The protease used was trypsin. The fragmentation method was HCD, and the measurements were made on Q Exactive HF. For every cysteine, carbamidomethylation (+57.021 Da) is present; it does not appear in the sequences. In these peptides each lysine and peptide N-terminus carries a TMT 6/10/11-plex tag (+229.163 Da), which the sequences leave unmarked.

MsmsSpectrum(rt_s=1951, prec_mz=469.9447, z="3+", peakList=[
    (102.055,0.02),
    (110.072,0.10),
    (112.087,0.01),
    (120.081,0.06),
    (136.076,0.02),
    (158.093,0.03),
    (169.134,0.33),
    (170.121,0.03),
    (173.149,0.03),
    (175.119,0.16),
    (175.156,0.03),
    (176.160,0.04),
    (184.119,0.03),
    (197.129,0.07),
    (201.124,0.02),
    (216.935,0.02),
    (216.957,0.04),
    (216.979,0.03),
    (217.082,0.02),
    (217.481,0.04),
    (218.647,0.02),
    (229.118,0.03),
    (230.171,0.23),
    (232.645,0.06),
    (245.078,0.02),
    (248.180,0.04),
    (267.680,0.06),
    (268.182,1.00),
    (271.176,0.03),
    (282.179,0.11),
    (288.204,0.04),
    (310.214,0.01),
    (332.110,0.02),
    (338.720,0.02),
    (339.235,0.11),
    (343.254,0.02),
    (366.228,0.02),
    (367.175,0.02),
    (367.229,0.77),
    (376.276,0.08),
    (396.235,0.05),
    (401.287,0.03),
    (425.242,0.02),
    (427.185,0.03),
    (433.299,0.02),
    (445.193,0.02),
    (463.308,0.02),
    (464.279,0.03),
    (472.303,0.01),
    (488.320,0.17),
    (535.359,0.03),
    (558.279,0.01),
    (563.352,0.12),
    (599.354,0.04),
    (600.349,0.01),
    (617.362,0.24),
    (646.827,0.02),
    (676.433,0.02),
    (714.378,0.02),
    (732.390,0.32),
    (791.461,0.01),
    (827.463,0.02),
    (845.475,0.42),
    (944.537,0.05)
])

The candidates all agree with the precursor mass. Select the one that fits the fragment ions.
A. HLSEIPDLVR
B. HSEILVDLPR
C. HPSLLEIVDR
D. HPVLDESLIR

HPVLDESLIR, option D. A count of matched b and y ions gives 5 for A, 5 for B, 7 for C and 18 for D.

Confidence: confident, 99%
Interpreted peaks:
102.055 immonium E
110.072 immonium H
112.087 immonium R-NH3
158.093 y1-NH3
169.134 internal PV-CO
175.119 y1
184.119 b1^2+
197.129 internal PV
201.124 internal SL
217.082 internal ES
229.118 internal LD
230.171 intact tag
232.645 b2^2+
245.078 internal DE
271.176 y2-NH3
282.179 b3^2+
288.204 y2
310.214 internal PVL
332.110 internal DES
338.720 b4^2+
339.235 a1
367.229 b1
396.235 b5^2+
401.287 y3
425.242 internal PVLD
445.193 internal LDES
464.279 b2
488.320 y4
535.359 a3
563.352 b3
599.354 y5-H2O
617.362 y5
676.433 b4
714.378 y6-H2O
732.390 y6
791.461 b5
827.463 y7-H2O
845.475 y7
944.537 y8